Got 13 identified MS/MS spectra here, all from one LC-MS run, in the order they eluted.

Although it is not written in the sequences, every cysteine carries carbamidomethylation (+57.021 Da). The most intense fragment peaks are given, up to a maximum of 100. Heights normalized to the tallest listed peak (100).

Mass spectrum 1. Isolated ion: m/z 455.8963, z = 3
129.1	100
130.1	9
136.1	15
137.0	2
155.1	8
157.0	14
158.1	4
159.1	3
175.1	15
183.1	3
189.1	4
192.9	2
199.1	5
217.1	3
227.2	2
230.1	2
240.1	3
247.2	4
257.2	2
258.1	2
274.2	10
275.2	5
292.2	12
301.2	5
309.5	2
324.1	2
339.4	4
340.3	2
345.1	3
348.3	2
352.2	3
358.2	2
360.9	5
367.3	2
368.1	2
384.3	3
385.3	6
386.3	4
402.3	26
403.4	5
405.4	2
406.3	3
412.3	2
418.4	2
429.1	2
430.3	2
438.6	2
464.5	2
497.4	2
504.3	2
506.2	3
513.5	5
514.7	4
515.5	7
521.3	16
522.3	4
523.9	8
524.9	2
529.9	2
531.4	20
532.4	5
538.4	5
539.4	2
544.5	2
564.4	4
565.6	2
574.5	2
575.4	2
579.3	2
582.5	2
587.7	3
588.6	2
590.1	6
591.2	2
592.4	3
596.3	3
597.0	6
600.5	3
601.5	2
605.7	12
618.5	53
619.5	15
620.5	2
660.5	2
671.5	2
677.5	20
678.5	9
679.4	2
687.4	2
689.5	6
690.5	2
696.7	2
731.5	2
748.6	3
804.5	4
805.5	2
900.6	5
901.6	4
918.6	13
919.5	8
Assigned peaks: y1 +R (175.1) | y2 +V (274.2) | y3 +Q (402.3) | y4 +E (531.4) | y5 +S (618.5) | y6 +A (689.5) | y7 +D (804.5) | y8 +N (918.6) | y9²⁺ +K (523.9) | y10²⁺ +Y (605.7) | b6 (677.5) | b6²⁺ (339.4) | b7 +A (748.6) | a2 (129.1) | a3 (292.2) | b2 or y1-H2O (157.0) | imm. Y (136.1) | y3 isotope (403.4) | y4 isotope (532.4) | y5 isotope (619.5) | b6 isotope (678.5) | y6 isotope (690.5) | y7 isotope (805.5) | y8 isotope (919.5)
Match: GVYKNDASEQVR (very high, 99%)
Protein match: GTP cyclohydrolase 1 (folE, Q84FV8)
Protein positions: 248-259
Stretches of unproven order: G1-V2

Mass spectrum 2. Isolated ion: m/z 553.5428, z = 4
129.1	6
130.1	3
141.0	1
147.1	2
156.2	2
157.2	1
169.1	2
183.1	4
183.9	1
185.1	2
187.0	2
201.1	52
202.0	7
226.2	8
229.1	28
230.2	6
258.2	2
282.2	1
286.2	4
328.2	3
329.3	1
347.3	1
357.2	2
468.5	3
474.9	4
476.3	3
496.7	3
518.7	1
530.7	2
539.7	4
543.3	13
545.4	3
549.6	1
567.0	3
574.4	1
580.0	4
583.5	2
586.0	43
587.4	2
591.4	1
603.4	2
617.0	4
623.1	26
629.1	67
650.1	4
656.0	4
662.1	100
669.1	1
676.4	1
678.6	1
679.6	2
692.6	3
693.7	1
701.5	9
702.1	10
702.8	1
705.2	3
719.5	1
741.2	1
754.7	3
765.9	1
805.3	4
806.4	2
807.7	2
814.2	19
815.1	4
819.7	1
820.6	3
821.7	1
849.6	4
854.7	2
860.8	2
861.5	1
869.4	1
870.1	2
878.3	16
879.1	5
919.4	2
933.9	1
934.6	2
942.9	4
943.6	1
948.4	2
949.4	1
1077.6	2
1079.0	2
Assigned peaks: y1 +K (147.1) | y4 +EAE (476.3) | y7 +TKD (820.6) | y9²⁺ +GA (474.9) | y10 +E (1077.6) | y11²⁺ +K (603.4) | y13²⁺ +PV (701.5) | y15²⁺ +PK (814.2) | y15³⁺ (543.3) | y16²⁺ +A (849.6) | y17²⁺ +G (878.3) | y17³⁺ (586.0) | y18³⁺ +E (629.1) | y19³⁺ +V (662.1) | b2 +DL (229.1) | b3 +V (328.2) | y1-H2O (129.1) | y2-H2O (258.2) | a2 (201.1) | y7 isotope (821.7)
Match: DLVEGAPKPVKEGATKDEAEK (very high, 99%)
Protein match: Large ribosomal subunit protein bL12 (rplL, A9W8N7)
Protein positions: 90-110
Stretches of unproven order: D1-L2, P7-K8, P9-V10, G13-A14, T15-D17, E18-E20

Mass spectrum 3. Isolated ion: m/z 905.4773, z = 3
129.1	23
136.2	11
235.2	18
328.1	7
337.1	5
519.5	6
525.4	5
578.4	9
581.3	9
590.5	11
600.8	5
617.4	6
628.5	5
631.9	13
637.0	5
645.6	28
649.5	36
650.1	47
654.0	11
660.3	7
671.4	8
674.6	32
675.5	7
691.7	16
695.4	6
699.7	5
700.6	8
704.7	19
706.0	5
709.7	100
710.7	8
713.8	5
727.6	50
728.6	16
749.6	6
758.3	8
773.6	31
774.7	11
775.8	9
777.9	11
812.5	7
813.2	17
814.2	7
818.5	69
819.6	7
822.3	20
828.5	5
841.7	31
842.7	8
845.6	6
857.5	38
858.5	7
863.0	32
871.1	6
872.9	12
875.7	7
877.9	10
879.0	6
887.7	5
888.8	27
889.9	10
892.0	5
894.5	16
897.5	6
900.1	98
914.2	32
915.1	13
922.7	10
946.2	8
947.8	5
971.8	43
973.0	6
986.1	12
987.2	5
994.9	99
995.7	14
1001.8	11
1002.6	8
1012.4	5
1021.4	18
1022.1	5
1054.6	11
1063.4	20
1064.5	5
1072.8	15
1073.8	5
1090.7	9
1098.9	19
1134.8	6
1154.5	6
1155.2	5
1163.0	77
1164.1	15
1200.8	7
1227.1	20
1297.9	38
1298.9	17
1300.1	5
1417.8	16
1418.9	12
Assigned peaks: y5 (617.4) | y6 +G (674.6) | y7 +V (773.6) | y8 +D (888.8) | y9 +L (1001.8) | y10 +A (1072.8) | y11 +Q (1200.8) | y12 +P (1297.9) | y12²⁺ (649.5) | y14²⁺ +QQ (777.9) | y16²⁺ +EA (877.9) | y17²⁺ +H (946.2) | y18²⁺ +P (994.9) | y19²⁺ +H (1063.4) | y20²⁺ +A (1098.9) | y22²⁺ +GA (1163.0) | y23²⁺ +K (1227.1) | y23³⁺ (818.5) | y24³⁺ +Y (872.9) | b5 (519.5) | b6 +A (590.5) | b7 +H (727.6) | b10 +PHE (1090.7) | b12²⁺ +AQ (645.6) | b13 +Q (1417.8) | b13²⁺ (709.7) | b15²⁺ +PQ (822.3) | b16²⁺ +A (857.5) | b17²⁺ +L (914.2) | b18²⁺ +D (971.8) | b19²⁺ +V (1021.4) | y13-H2O²⁺ (704.7) | a2 (235.2) | y15²⁺ or b15-H2O²⁺ (813.2) | imm. Y (136.2) | y6 isotope (675.5) | b7 isotope (728.6) | y7 isotope (774.7) | y8 isotope (889.9) | y9 isotope (1002.6) | y10 isotope (1073.8) | y12 isotope (1298.9) | b13 isotope (1418.9)
Match: VYKGAAHPHEAQQPQALDVGSLNRK (very high, 99%)
Protein match: Large ribosomal subunit protein uL13 (rplM, A9W605)
Protein positions: 125-149
Stretches of unproven order: G4-A5, S21-K25

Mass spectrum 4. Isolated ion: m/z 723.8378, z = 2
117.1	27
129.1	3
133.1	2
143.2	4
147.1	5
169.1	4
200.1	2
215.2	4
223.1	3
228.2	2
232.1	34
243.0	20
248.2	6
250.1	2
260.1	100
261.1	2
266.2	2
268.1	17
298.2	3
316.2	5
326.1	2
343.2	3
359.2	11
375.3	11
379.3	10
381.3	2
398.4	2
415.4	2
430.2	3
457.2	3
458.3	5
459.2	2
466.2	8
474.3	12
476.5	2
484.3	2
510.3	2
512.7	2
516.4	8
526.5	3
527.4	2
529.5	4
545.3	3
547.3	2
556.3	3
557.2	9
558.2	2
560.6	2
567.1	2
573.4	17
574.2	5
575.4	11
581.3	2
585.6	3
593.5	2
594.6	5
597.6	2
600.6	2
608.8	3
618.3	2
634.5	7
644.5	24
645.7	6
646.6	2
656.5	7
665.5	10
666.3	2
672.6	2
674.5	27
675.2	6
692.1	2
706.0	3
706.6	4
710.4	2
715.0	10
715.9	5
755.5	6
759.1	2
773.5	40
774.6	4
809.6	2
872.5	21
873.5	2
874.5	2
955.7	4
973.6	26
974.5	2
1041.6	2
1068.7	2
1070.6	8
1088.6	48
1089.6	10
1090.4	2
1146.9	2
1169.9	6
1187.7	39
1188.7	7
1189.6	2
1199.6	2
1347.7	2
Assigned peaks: y2 +TK (248.2) | y3 +M (379.3) | y4 +H (516.4) | y5 +G (573.4) | y6 +A (644.5) | y7 +E (773.5) | y8 +V (872.5) | y9 +T (973.6) | y10 +D (1088.6) | y11 +V (1187.7) | y12 +C (1347.7) | b2 +VC (260.1) | b3 +V (359.2) | b4 +D (474.3) | b5 +T (575.4) | b8 +VEA (874.5) | b11 +GHM (1199.6) | y7-H2O (755.5) | y10-H2O (1070.6) | y12-H2O²⁺ (665.5) | b5-H2O (557.2) | b6-H2O (656.5) | a2 (232.1) | a5 (547.3) | b6 or y12²⁺ (674.5) | prec-H2O²⁺ (715.0) | b5-H2O isotope (558.2) | y6 isotope (645.7) | y7 isotope (774.6) | y8 isotope (873.5) | y9 isotope (974.5) | y10 isotope (1089.6) | y11 isotope (1188.7)
Match: VCVDTVEAGHMTK (very high, 99%)
Protein match: Isocitrate dehydrogenase [NADP] (icd, A0A1S1P833)
Protein positions: 360-372
Stretches of unproven order: T12-K13

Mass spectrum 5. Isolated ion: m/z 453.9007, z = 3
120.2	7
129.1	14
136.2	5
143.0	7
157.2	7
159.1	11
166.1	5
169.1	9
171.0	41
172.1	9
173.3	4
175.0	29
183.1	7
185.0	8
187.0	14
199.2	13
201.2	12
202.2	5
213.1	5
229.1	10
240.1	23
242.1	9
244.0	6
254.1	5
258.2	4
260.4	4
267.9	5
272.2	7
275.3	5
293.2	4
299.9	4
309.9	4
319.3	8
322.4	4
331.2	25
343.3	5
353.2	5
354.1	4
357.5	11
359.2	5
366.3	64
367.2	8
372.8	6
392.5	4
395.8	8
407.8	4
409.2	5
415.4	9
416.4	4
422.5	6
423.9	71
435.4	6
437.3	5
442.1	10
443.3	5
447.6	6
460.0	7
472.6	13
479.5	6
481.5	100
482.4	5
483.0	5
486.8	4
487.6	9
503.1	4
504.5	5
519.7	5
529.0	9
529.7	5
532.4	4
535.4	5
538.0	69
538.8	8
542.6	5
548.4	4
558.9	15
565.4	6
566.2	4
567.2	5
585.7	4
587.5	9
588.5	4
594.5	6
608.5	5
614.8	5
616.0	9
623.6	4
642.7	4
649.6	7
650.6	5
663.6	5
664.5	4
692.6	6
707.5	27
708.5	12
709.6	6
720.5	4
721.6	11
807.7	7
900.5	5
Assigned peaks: y1 +R (175.0) | y2 +R (331.2) | y6²⁺ (366.3) | y7²⁺ +D (423.9) | y8²⁺ +D (481.5) | y9²⁺ +L (538.0) | y10²⁺ +V (587.5) | y11²⁺ +G (616.0) | b2 +EG (187.0) | b2-H2O (169.1) | a2 (159.1)
Match: EGVLDDATVERR (very high, 99%)
Stretches of unproven order: A7-E10

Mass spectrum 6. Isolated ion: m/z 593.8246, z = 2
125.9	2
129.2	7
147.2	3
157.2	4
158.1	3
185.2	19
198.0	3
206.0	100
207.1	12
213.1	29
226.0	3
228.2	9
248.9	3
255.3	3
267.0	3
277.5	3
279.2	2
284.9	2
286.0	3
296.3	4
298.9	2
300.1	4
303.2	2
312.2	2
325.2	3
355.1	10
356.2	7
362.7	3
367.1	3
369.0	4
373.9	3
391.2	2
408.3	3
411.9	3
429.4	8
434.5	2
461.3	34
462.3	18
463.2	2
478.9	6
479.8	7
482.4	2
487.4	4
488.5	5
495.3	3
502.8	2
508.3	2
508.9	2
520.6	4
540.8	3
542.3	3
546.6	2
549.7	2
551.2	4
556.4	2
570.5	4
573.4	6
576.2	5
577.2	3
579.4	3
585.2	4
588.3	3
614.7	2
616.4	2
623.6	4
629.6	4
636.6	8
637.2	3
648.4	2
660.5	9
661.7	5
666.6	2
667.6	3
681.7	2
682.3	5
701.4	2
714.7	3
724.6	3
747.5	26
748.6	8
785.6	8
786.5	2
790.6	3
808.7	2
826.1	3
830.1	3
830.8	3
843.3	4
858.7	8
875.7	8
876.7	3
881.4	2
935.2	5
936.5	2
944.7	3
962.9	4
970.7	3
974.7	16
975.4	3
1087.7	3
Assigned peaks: y2 +QR (303.2) | y5 +EDL (660.5) | y6 +S (747.5) | y7 +Q (875.7) | y8 +V (974.7) | y9 +I (1087.7) | b2 +VI (213.1) | b3 +V (312.2) | y7-H2O²⁺ (429.4) | a2 (185.2) | y6 isotope (748.6) | y7 isotope (876.7)
Match: VIVQSEDLQR (very high, 98%)
Stretches of unproven order: E6-L8, Q9-R10

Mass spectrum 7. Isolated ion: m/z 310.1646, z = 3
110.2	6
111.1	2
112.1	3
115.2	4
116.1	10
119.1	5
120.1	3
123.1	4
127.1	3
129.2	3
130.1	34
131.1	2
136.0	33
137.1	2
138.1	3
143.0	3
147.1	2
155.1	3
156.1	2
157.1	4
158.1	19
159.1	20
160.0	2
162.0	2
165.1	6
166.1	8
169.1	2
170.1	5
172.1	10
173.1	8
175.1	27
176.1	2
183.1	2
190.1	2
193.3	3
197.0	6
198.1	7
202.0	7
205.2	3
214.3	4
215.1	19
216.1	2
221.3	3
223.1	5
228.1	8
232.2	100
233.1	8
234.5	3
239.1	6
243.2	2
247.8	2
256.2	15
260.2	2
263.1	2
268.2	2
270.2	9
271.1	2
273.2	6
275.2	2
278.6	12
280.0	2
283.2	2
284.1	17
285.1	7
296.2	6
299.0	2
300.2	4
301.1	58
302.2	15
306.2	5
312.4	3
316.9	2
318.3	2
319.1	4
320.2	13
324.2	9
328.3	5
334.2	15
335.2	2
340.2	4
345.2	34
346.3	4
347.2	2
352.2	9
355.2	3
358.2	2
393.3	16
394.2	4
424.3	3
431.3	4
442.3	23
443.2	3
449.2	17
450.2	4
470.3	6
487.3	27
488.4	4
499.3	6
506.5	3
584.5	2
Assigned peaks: y1 +R (175.1) | y2 +G (232.2) | y3 +L (345.2) | y4 +P (442.3) | y6³⁺ +HW (256.2) | b2 +YH (301.1) | b3 +W (487.3) | y1-NH3 (158.1) | y2-NH3 (215.1) | a2 (273.2) | imm. H (110.2) | imm. Y (136.0) | imm. W (159.1) | y4 isotope (443.2) | b3 isotope (488.4)
Match: YHWPLGR (high, 95%)
Stretches of unproven order: none

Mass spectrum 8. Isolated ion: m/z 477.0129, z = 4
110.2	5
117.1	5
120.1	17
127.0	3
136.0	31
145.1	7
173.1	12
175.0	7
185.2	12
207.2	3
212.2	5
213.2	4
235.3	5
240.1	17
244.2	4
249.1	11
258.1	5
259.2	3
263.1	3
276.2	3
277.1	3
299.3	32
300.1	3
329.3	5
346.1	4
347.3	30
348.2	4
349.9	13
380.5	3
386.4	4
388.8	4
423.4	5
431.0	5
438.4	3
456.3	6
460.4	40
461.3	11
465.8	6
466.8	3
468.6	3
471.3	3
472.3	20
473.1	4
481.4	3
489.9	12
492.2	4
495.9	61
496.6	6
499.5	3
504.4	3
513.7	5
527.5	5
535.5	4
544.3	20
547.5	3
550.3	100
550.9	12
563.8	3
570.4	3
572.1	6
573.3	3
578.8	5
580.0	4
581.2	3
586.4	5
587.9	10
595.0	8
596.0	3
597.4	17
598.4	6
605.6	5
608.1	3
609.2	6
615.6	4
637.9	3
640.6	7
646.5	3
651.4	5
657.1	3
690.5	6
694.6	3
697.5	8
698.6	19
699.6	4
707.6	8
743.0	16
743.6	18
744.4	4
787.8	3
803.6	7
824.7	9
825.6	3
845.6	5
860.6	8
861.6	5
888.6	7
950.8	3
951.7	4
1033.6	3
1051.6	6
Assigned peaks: y2 +TR (276.2) | y3 +A (347.3) | y4 +I (460.4) | y5 +H (597.4) | y5²⁺ (299.3) | y6 +T (698.6) | y6²⁺ (349.9) | y7 +F (845.6) | y12²⁺ (707.6) | y12³⁺ (472.3) | y13²⁺ +A (743.0) | y13³⁺ (495.9) | y14²⁺ +Y (824.7) | y14³⁺ (550.3) | y15³⁺ +L (587.9) | b2 +GS (145.1) | b3-H2O (240.1) | b15³⁺ or y14-H2O³⁺ (544.3) | imm. H (110.2) | imm. F (120.1) | imm. Y (136.0) | y4 isotope (461.3) | y5 isotope (598.4) | y6 isotope (699.6)
Match: GSLYATRPTLFTHIATR (very high, 99%)
Stretches of unproven order: G1-S2, T6-L10, T16-R17

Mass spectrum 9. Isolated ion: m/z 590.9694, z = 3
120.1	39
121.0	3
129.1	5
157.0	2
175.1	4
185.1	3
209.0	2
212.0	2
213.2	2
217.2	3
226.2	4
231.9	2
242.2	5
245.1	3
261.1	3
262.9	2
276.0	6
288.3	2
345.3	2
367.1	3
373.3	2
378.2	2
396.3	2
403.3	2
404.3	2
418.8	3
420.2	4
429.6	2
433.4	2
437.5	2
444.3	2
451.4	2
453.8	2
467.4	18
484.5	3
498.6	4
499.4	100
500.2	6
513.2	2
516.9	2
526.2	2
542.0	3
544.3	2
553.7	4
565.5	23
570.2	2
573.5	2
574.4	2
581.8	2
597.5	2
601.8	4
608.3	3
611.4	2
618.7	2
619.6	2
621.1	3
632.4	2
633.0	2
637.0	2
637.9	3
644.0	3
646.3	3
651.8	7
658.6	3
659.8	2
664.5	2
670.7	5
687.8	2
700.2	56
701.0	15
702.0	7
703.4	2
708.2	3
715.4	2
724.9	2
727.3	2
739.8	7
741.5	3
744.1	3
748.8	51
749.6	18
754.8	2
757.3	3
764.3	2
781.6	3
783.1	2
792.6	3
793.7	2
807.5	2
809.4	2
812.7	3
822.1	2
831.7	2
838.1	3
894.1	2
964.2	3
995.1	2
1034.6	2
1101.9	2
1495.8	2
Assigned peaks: y1 +R (175.1) | y2 +L (288.3) | y5 +WAI (658.6) | y9²⁺ (565.5) | y12²⁺ +PGD (700.2) | y12³⁺ (467.4) | y13²⁺ +P (748.8) | b2 +AG (129.1) | b3 +F (276.0) | b4 +P (373.3) | y13³⁺ or b10²⁺ (499.4) | imm. F (120.1)
Match: AGFPPGDAREDWAILR (very high, 99%)
Stretches of unproven order: A1-G2, P5-D7, A8-D11, W12-I14

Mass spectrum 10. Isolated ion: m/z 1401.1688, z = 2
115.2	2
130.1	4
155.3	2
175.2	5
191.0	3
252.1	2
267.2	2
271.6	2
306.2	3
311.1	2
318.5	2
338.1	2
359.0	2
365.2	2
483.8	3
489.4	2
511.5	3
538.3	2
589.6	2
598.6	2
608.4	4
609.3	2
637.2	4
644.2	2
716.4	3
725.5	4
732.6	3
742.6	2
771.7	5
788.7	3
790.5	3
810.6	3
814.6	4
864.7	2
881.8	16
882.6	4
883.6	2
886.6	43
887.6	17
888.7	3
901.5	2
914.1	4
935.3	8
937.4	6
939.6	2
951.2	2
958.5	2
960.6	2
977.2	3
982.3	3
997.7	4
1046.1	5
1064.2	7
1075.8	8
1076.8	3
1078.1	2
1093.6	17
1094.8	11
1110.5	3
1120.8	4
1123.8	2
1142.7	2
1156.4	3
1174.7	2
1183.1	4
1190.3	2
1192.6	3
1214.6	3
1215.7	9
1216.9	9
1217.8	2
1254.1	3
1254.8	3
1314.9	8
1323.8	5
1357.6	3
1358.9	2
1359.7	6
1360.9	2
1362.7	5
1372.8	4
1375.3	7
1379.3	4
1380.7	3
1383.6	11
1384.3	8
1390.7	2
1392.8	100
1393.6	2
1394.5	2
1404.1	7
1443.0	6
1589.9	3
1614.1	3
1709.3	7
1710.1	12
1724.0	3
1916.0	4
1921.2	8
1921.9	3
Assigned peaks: y1 +R (175.2) | y8 (881.8) | y10 +PD (1093.6) | y13 +FSD (1443.0) | y18 (1916.0) | b7 (771.7) | b8 +D (886.6) | b13 (1359.7) | b18 (1921.2) | y8-NH3 (864.7) | y10-H2O (1075.8) | y8 isotope (882.6) | b8 isotope (887.6) | b13 isotope (1360.9)
Match: AYGLRPIDGPFGDFSDPDGYTSAARR (high, 90%)
Protein match: CoA ester lyase (mclA, P71503)
Protein positions: 219-244
Stretches of unproven order: A1-I7, G9-D13, F14-D16, P17-D18, G19-R25

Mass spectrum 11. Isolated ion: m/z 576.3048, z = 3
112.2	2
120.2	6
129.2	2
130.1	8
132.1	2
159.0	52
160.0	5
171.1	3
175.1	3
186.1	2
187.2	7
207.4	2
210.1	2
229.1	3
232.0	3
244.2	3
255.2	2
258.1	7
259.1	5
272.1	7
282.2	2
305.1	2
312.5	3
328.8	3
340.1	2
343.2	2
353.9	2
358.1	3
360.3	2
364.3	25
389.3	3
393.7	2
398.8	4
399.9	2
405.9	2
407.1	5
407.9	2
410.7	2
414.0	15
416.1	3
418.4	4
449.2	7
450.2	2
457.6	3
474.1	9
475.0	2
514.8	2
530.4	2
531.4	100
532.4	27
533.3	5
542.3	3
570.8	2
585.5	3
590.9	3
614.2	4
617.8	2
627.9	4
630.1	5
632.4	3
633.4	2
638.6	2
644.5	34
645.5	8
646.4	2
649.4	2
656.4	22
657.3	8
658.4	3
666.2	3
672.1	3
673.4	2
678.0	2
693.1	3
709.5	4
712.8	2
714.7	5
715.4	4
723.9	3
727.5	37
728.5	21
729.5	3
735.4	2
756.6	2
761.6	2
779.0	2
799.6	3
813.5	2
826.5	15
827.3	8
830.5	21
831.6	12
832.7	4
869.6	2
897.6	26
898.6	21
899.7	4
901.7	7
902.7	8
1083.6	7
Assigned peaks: y3 +QGR (360.3) | y5 +GN (531.4) | y6 +L (644.5) | y7 +W (830.5) | y13²⁺ (693.1) | b5 (585.5) | b6 +A (656.4) | b7 +A (727.5) | b7²⁺ (364.3) | b8 +V (826.5) | b8²⁺ (414.0) | b9 +A (897.6) | b10 +W (1083.6) | b7-H2O (709.5) | a1 (129.2) | imm. W (159.0) | y5 isotope (532.4) | y6 isotope (645.5) | b6 isotope (657.3) | b7 isotope (728.5) | b8 isotope (827.3) | y7 isotope (831.6)
Match: RADIEAAVAWLGNQGR (very high, 98%)
Stretches of unproven order: R1-D3, I4-E5, G12-N13, Q14-R16

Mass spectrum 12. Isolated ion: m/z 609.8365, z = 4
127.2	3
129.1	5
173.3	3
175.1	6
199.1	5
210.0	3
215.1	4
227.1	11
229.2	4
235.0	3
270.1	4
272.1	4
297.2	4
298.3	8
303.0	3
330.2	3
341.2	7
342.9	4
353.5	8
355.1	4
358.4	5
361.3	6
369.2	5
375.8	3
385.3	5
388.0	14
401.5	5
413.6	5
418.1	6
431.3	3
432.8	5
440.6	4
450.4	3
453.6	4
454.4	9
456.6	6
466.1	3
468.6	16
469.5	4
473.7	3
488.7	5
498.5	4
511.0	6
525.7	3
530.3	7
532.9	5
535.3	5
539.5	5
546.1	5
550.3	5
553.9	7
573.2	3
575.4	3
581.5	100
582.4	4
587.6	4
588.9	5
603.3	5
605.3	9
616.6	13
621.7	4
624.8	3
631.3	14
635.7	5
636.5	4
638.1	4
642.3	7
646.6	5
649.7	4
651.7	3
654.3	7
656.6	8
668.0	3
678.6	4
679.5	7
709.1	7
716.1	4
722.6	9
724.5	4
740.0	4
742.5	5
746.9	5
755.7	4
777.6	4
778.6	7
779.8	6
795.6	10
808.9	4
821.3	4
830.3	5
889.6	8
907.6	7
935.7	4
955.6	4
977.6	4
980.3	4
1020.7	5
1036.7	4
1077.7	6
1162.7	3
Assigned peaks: y4 (498.5) | y6 +SH (722.6) | y9 +AAA (935.7) | y9²⁺ (468.6) | y11²⁺ +PE (581.5) | y11³⁺ (388.0) | y12²⁺ +V (631.3) | b5 (679.5) | b6 +V (778.6) | b7 +E (907.6) | b8 +L (1020.7) | b9 +G (1077.7) | b7-H2O (889.6) | b7²⁺ or y13³⁺ (454.4)
Match: FRMPFVELGVVPEAAASHLLPR (very high, 99%)
Stretches of unproven order: F1-F5, P12-E13, S17-H18, L19-R22

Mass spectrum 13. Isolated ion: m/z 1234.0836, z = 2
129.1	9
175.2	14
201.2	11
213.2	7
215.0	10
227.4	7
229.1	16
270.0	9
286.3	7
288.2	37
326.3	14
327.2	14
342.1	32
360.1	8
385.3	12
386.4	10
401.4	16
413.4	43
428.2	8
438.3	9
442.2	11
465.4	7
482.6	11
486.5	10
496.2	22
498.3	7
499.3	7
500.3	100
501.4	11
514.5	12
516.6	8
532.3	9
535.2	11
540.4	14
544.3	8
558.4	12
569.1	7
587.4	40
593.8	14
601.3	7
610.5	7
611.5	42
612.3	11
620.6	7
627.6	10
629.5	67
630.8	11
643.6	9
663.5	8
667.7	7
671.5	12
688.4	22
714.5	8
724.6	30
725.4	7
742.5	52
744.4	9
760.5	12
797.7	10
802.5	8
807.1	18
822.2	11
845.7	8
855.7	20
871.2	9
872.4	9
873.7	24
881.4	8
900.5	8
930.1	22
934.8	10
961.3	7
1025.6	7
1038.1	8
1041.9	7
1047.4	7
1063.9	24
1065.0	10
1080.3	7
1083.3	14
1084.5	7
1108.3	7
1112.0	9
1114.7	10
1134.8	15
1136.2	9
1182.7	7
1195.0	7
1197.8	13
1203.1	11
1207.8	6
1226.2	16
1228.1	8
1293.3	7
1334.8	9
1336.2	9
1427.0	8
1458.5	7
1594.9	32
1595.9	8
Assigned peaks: y1 +R (175.2) | y2 +L (288.2) | y5 +SPD (587.4) | y6 +T (688.4) | y9 +ETE (1047.4) | y10 +S (1134.8) | y12 +AE (1334.8) | y14 +PY (1594.9) | y19²⁺ (1063.9) | b2 +DL (229.1) | b3 +L (342.1) | b4 +A (413.4) | b6 +SE (629.5) | b7 +L (742.5) | b8 +M (873.7) | y8-H2O (900.5) | b6-H2O (611.5) | b7-H2O (724.6) | a2 (201.2) | a6 (601.3) | a7 (714.5) | a4 or y3-H2O (385.3) | y4 or b5 (500.3) | b6-H2O isotope (612.3) | y14 isotope (1595.9)
Match: DLLASELMPYAESETETSPDLR (very high, 99%)
Stretches of unproven order: D1-L2, S5-E6, P9-Y10, A11-E12, E14-E16, S18-D20

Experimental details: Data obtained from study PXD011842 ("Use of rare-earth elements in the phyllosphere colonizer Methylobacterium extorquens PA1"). Taxon: Methylorubrum extorquens PA1. The sample: strain: PA1; material: bacterial cells. Digest: trypsin. Fragment spectra were generated by HCD and measured on Orbitrap Fusion. The fragment scans are low resolution (about ±0.5 m/z).